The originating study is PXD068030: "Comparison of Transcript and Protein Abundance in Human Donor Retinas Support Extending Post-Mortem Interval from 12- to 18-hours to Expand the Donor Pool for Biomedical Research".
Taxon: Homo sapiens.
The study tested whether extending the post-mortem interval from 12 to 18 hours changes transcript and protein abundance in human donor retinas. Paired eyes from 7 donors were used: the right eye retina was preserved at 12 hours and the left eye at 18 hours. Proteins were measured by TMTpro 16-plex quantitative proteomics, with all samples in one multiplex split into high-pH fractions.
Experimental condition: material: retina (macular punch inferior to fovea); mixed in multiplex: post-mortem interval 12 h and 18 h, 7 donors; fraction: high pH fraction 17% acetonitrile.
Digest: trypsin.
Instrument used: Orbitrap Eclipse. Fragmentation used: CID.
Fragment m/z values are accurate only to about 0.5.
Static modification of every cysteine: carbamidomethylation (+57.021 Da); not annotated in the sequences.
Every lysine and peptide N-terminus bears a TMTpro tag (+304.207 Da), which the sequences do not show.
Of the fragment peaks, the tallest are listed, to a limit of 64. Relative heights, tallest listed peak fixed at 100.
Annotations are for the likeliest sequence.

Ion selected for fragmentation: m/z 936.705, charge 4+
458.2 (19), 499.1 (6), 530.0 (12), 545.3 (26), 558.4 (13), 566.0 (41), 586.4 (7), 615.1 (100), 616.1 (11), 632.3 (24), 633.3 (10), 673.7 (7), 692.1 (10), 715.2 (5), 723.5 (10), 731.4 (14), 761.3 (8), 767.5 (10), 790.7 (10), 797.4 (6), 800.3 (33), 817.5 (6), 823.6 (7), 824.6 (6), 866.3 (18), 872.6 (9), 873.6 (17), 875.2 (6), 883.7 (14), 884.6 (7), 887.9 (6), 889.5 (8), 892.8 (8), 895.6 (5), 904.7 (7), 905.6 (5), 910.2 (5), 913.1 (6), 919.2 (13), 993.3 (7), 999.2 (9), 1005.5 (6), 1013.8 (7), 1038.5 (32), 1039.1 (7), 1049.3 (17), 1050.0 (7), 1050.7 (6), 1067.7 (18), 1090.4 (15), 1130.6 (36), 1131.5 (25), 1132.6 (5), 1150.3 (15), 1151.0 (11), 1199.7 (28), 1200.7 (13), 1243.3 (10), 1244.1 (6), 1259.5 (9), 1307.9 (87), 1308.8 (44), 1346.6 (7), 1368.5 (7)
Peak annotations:
y4	458.2
y5	545.3
y6	632.3
y7	731.4
y9	889.5
y12	1130.6
y12²⁺	566.0
y13	1259.5
y14	1346.6
y14²⁺	673.7
y15²⁺	723.5
b8²⁺	530.0
b9²⁺	558.4
b10²⁺	615.1
b12²⁺	692.1
b15²⁺	797.4
b19²⁺	1013.8
b20²⁺	1049.3
b22²⁺	1150.3
b23²⁺	1199.7
b24²⁺	1243.3
b25²⁺	1307.9
y6 iso1	633.3
y12 iso1	1131.5
Matches:
1. SAGRPDAVGLPGPGGSEDTASDVSEPSGSAVSSPGER - 99%
Modified residues: only the fixed ones | Formula: C147[13C]7H248N44[15N]2O62 | Monoisotopic mass: 3742.7843 Da | Share of listed intensity explained: 56% | Backbone bonds with an ion: 16 of 36 | Measured neutral mass: 3742.791 Da | Order not shown by the fragments: S1-V8, P11-G12, P13-G15, S16-T19, S21-D22, P26-G28, S29-A30, P34-R37